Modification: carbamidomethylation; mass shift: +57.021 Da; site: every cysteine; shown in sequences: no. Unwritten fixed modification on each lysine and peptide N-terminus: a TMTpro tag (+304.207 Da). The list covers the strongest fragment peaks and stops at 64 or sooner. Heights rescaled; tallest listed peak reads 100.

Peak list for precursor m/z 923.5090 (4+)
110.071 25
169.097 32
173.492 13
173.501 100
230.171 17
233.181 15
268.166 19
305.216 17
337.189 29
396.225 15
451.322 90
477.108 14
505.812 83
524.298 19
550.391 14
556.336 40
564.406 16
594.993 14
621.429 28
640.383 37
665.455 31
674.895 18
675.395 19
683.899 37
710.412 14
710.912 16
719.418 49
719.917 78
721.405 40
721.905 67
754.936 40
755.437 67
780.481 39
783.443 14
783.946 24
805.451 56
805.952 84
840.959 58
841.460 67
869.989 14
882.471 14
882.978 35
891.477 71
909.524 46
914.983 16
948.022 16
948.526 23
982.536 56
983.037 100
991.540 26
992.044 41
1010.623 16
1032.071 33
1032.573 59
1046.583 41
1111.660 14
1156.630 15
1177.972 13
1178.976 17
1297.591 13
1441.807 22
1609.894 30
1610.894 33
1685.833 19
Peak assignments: {"451.322": "y1 +K", "564.406": "y2 +I", "665.455": "y3 +T", "780.481": "y4 +D", "909.524": "y5 +E", "1046.583": "y6 +H", "1441.807": "y10", "721.405": "y10²⁺", "1609.894": "y12 +PA", "805.451": "y12²⁺", "1010.623": "b4", "505.812": "b4²⁺", "1111.660": "b5 +T", "556.336": "b5²⁺", "640.383": "b7²⁺ +PA", "683.899": "b8²⁺ +S", "719.418": "b9²⁺ +A", "754.936": "b10²⁺ +A", "783.443": "b11²⁺ +G", "840.959": "b12²⁺ +D", "891.477": "b13²⁺ +T", "948.022": "b14²⁺ +L", "991.540": "b15²⁺ +S", "1156.630": "y7-H2O", "674.895": "b8-H2O²⁺", "710.412": "b9-H2O²⁺", "882.471": "b13-H2O²⁺", "882.978": "b13-NH3²⁺", "982.536": "b15-H2O²⁺", "983.037": "b15-NH3²⁺", "1032.071": "b16-H2O²⁺", "1032.573": "b16-NH3²⁺", "169.097": "internal-PA", "268.166": "internal-VPA", "337.189": "internal-PAPA", "396.225": "internal-PAVQ", "110.071": "immonium H", "305.216": "whole tag", "675.395": "b8-H2O²⁺ iso1", "710.912": "b9-H2O²⁺ iso1", "719.917": "b9²⁺ iso1", "721.905": "y10²⁺ iso1", "755.437": "b10²⁺ iso1", "783.946": "b11²⁺ iso1", "805.952": "y12²⁺ iso1", "841.460": "b12²⁺ iso1", "948.526": "b14²⁺ iso1", "992.044": "b15²⁺ iso1", "1610.894": "y12 iso1"}
Leading candidate: TKGDTPASAAGDTLSVPAPAVQHEDTIK via the M+1 peak
Estimated probability: 90%
Chemical formula: C142[13C]21H268N36[15N]6O53
Calculated monoisotopic mass: 3689.0094 Da
Share of listed intensity explained: 85%
Backbone bonds with an ion: 19 of 27
Neutral mass: 3690.007 Da (M+1 peak)
Order taken from the database: T1-D4, P6-A7, P17-A18, P19-Q22

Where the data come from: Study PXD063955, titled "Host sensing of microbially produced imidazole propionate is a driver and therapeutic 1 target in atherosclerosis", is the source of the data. The sample under study is from Mus musculus. Cleavage enzyme: trypsin. These are HCD spectra acquired on Orbitrap Fusion.